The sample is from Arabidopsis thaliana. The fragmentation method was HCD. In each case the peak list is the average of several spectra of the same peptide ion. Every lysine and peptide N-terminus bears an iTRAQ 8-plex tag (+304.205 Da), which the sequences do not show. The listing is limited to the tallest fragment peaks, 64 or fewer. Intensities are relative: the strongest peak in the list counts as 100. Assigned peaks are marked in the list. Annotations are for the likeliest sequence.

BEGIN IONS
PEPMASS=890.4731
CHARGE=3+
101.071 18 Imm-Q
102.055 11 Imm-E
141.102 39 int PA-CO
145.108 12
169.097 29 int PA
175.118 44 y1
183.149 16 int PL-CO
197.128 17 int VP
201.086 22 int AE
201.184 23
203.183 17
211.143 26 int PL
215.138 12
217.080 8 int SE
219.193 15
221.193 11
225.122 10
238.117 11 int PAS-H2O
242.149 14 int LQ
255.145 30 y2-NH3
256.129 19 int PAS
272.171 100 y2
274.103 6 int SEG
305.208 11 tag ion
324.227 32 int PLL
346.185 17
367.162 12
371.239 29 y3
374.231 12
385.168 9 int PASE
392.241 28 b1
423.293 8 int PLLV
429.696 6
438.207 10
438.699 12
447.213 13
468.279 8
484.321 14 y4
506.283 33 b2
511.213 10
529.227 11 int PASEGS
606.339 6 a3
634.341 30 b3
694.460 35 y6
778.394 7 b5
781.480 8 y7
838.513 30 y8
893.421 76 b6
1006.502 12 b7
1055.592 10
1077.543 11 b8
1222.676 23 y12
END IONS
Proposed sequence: SNQGSDLAELQPASEGSPLLVPR [0.99]
Mods: only the fixed ones
Theoretical neutral mass: 2668.3975 Da
Matched intensity: 80%
Taxon: Arabidopsis thaliana